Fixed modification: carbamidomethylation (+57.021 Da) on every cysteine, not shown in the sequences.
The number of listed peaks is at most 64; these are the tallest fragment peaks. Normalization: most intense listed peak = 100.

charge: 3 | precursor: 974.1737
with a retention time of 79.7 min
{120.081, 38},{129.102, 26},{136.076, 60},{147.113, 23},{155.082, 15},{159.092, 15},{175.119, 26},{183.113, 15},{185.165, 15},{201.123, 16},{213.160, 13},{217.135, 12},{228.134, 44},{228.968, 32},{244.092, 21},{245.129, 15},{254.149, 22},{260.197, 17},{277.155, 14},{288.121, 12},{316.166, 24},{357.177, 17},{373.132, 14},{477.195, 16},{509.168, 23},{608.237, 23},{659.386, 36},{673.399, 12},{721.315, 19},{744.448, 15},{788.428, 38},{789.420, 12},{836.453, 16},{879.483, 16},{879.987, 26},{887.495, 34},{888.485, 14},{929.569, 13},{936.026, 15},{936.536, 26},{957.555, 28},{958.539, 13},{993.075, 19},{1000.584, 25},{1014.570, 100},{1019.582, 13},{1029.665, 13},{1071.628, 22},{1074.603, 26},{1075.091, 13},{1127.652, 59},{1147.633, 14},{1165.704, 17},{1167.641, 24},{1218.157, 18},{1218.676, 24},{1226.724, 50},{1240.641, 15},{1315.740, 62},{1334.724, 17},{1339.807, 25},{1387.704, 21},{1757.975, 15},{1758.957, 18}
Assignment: unassigned
Neutral mass: 2919.499 Da

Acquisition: The peptides result from digestion with trypsin. Acquired on Orbitrap Exploris 480 with HCD.